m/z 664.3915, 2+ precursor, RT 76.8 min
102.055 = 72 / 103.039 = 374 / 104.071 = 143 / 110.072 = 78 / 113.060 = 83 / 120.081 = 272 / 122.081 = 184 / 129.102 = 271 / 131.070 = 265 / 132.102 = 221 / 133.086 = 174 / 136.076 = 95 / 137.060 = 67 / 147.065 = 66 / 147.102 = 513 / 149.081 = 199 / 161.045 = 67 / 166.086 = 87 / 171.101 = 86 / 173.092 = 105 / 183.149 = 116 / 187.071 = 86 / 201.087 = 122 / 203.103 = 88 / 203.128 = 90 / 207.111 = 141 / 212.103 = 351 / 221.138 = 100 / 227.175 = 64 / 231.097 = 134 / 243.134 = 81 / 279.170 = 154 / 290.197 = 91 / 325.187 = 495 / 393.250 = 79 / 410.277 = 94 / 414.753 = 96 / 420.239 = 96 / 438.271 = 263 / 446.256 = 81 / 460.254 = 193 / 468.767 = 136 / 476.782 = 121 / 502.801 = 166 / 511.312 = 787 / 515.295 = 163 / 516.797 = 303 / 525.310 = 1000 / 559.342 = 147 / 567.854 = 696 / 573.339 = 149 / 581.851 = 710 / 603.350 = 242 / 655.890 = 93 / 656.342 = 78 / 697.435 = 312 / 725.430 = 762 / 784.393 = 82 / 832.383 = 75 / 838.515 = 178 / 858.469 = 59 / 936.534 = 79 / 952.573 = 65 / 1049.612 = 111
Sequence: RETKPIPNLIF
Match confidence: 0.98
Other contenders: nothing close
Modifications: none
Formula: C62H102N16O16
Calculated mass: 1326.7660 Da
Intensity explained: 42%
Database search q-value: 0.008
Observed mass: 1326.768 Da
Residues the ladder does not order: R1-K4, P5-I6, P7-N8
Ion assignments:
102.055 = 72 imm. E / 103.039 = 374 ? / 104.071 = 143 ? / 110.072 = 78 ? / 113.060 = 83 ? / 120.081 = 272 imm. F / 122.081 = 184 ? / 129.102 = 271 ? / 131.070 = 265 ? / 132.102 = 221 ? / 133.086 = 174 ? / 136.076 = 95 ? / 137.060 = 67 ? / 147.065 = 66 ? / 147.102 = 513 ? / 149.081 = 199 ? / 161.045 = 67 ? / 166.086 = 87 y1 / 171.101 = 86 ? / 173.092 = 105 ? / 183.149 = 116 ? / 187.071 = 86 ? / 201.087 = 122 ? / 203.103 = 88 ? / 203.128 = 90 ? / 207.111 = 141 ? / 212.103 = 351 ? / 221.138 = 100 ? / 227.175 = 64 ? / 231.097 = 134 ? / 243.134 = 81 ? / 279.170 = 154 y2 / 290.197 = 91 ? / 325.187 = 495 internal-IPN / 393.250 = 79 ? / 410.277 = 94 ? / 414.753 = 96 ? / 420.239 = 96 ? / 438.271 = 263 internal-IPNL / 446.256 = 81 ? / 460.254 = 193 b8-NH3²⁺ / 468.767 = 136 b8²⁺ / 476.782 = 121 ? / 502.801 = 166 ? / 511.312 = 787 ? / 515.295 = 163 b4 / 516.797 = 303 b9-NH3²⁺ / 525.310 = 1000 b9²⁺ / 559.342 = 147 ? / 567.854 = 696 ? / 573.339 = 149 b10-NH3²⁺ / 581.851 = 710 b10²⁺ / 603.350 = 242 y5 / 655.890 = 93 ? / 656.342 = 78 ? / 697.435 = 312 a6 / 725.430 = 762 b6 / 784.393 = 82 ? / 832.383 = 75 ? / 838.515 = 178 ? / 858.469 = 59 ? / 936.534 = 79 b8 / 952.573 = 65 ? / 1049.612 = 111 b9

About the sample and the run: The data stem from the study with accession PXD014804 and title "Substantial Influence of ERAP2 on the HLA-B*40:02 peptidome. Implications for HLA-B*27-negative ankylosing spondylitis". This sample is of Homo sapiens origin. Sample conditions: strain: HMy2.C1R transfected with HLA-B*40:02; material: B lymphoblastoid cells; extract: HLA class I-bound peptides (W6/32 immunoaffinity, acid elution). No protease was added before measurement. The spectra come from Q Exactive, and fragmentation was by HCD.